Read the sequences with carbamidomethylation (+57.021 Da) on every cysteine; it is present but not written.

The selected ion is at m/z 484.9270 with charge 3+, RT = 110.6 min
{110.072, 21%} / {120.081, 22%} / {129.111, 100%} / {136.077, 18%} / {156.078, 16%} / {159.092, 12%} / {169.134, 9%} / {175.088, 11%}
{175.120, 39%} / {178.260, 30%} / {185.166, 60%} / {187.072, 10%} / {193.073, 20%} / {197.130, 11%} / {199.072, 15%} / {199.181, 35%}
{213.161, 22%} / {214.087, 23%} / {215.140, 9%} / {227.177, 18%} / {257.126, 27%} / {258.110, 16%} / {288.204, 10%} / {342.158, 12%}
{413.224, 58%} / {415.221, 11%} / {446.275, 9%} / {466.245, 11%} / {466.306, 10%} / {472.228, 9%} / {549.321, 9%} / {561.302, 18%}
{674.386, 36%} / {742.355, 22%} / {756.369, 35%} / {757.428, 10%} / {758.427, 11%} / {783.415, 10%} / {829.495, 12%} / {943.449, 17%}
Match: QTGEAHWEILLR
Assignment confidence: fairly high, 90%
Modifications: none | Theoretical neutral mass: 1451.7521 Da | Explained intensity: 11% | Bonds covered: 3 of 11 | Protein match: Amidohydrolase protein (RHE_CH03761, Q2K3S6) | Residues: 184-195 | Taxon: Rhizobium etli | Measured neutral mass: 1451.759 Da
Annotated peaks: 110.072 is imm. H, 159.092 is imm. W, 175.120 is y1, 288.204 is y2, 829.495 is y6

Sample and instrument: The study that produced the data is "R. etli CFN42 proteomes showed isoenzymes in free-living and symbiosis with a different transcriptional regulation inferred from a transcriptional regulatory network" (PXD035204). The sample was prepared from Rhizobium etli CFN 42. Cells lysed in urea/CHAPS, reduced, alkylated with IAA, ethanol-precipitated, lysines chemically acetylated, trypsin-digested, SDC removed; nano-LC-MS/MS on Orbitrap, MaxQuant label-free identification. Sample details: strain: CFN42; material: bacteroids from root nodules; setting: symbiosis with Phaseolus vulgaris; time: 18 days post-inoculation. The digesting enzyme was trypsin. Spectra were acquired by HCD fragmentation; the instrument was LTQ.